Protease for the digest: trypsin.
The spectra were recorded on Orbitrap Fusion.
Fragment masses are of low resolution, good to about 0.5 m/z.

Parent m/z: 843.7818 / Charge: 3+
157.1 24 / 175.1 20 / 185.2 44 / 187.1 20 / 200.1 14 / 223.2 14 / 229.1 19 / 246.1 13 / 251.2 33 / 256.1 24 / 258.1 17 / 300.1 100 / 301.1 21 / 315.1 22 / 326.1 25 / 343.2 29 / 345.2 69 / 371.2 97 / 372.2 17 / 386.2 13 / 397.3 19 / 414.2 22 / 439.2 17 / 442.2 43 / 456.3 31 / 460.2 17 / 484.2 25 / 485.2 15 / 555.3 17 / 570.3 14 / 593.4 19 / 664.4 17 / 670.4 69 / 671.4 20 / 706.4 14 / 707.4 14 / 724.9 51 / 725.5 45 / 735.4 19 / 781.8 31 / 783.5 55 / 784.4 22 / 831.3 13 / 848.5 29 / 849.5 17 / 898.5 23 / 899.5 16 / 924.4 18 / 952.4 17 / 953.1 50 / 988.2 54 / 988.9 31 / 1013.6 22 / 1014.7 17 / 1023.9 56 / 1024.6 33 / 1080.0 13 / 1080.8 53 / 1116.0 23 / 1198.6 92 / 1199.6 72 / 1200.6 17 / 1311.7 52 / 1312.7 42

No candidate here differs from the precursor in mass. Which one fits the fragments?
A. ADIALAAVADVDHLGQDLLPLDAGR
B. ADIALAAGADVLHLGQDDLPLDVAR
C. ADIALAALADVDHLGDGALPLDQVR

Option B: ADIALAAGADVLHLGQDDLPLDVAR. b and y ions matched in the spectrum: 14 for A, 24 for B and 15 for C.

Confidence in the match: 0.99
Annotated peaks:
m/z 175.1: y1 +R
m/z 246.1: y2 +A
m/z 345.2: y3 +V
m/z 460.2: y4 +D
m/z 670.4: y6 +PL
m/z 783.5: y7 +L
m/z 898.5: y8 +D
m/z 1013.6: y9 +D
m/z 1198.6: y11 +GQ
m/z 1311.7: y12 +L
m/z 724.9: y13 2+ +H
m/z 831.3: y15 2+ +VL
m/z 924.4: y17 2+ +AD
m/z 952.4: y18 2+ +G
m/z 988.2: y19 2+ +A
m/z 1023.9: y20 2+ +A
m/z 1080.0: y21 2+ +L
m/z 1116.0: y22 2+ +A
m/z 187.1: b2 +AD
m/z 300.1: b3 +I
m/z 371.2: b4 +A
m/z 555.3: b6 +LA
m/z 157.1: y1-H2O
m/z 442.2: y4-H2O
m/z 343.2: a4
m/z 781.8: y14 2+ or y23 3+
m/z 372.2: b4 isotope
m/z 671.4: y6 isotope
m/z 784.4: y7 isotope
m/z 899.5: y8 isotope
m/z 1014.7: y9 isotope
m/z 1199.6: y11 isotope
m/z 1312.7: y12 isotope